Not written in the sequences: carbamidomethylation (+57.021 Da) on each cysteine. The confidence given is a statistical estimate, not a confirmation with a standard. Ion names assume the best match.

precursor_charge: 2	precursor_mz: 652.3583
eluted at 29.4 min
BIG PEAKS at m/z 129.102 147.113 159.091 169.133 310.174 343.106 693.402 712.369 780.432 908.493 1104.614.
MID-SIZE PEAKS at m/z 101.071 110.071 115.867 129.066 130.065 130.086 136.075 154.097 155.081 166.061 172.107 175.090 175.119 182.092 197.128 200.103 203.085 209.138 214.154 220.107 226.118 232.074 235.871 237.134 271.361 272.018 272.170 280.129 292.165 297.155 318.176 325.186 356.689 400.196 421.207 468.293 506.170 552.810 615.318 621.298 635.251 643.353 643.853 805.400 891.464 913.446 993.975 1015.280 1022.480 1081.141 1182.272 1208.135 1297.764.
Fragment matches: y6 at 693.402, y7 at 780.432, y10 at 1104.614, y8 at 908.493, y4 at 468.293, y10++ at 552.810, a1 at 101.071, p-H2O++ isotope at 643.853, internal PVQ at 325.186, p-H2O++ at 643.353, y2 at 272.170, b2-H2O at 182.092, y1 at 175.119, a2 at 172.107, b2 at 200.103, b3 at 297.155, y8-NH3 at 891.464, b3-NH3 at 280.129
Proposed sequence: QAPVQSPQPVPR, probability 99%
Chemical formula: C57H94N18O17
Calculated monoisotopic mass: 1302.7044 Da
Backbone bonds with an ion: 8 of 11
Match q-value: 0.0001
From protein: Protein transport protein Sec31A (SEC31B, A0A671XY19)
Protein positions: 413-424
Residues the ladder does not order: Q1-A2, P7-Q8, P9-V10

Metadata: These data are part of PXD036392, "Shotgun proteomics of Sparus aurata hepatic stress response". Taxon: Sparus aurata. Conditions of this sample: material: liver; trial: overcrowding; time: 54 days. Protease: trypsin. The mass spectrometer was Q Exactive.